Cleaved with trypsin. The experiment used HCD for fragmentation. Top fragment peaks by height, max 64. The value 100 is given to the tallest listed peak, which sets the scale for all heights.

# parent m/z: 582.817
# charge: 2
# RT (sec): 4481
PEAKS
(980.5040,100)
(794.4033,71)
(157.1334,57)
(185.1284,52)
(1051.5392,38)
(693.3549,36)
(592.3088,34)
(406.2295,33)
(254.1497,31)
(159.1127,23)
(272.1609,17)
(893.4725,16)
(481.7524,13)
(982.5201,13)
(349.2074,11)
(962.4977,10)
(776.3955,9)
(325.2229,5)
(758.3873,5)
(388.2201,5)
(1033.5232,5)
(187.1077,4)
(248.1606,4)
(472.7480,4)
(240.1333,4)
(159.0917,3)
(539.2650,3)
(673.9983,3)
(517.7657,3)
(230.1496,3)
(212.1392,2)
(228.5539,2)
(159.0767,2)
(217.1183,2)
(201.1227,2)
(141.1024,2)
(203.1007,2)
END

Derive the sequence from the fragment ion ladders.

With m/z 582.817 and charge 2+, the precursor has a neutral mass of 1163.619 Da.

For the y series, read from the C-terminus and start from water plus a proton (19.018):
y2 248.1606: +229.1428 = maybe K + T; order not shown
y3 349.2074: +101.0468 = T
y4 406.2295: +57.0221 = G
y5 592.3088: +186.0793 = W
y6 693.3549: +101.0461 = T
y7 794.4033: +101.0484 = T
y8 893.4725: +99.0692 = V
y9 980.5040: +87.0315 = S
y10 1051.5392: +71.0352 = A
From: last y ion; to: whole peptide (MH+); difference: 113.09 = L/I

b-ion series, N-terminus onward, starting at 1.007 (a proton):
b2 185.1284: +184.1211 = maybe A + L/I; order not shown
b3 272.1609: +87.0325 = S

Reading, N- to C-terminus: LASVTTWGT[gap 229.1428] (unresolved stretches are given as masses). Leu and Ile weigh the same, so both are written L.

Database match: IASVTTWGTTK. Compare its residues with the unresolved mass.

Gap 229.1428 -> TK (229.143)
Peptide mass: 1163.619 Da (calculated).

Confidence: very strong
Peak assignments:
ion	m/z
a2	157.1334
int(AS)	159.0767
imm W	159.0917
int(SV-CO)	159.1127
b2	185.1284
int(SV)	187.1077
int(VT)	201.1227
int(TT)	203.1007
y2-H2O	230.1496
y2	248.1606
b3-H2O	254.1497
b3	272.1609
y3	349.2074
y4-H2O	388.2201
y4	406.2295
y9-H2O(2+)	481.7524
y10-NH3(2+)	517.7657
y5	592.3088
y6	693.3549
y7-H2O	776.3955
y7	794.4033
y8	893.4725
y9-H2O	962.4977
y9	980.5040
y10-H2O	1033.5232
y10	1051.5392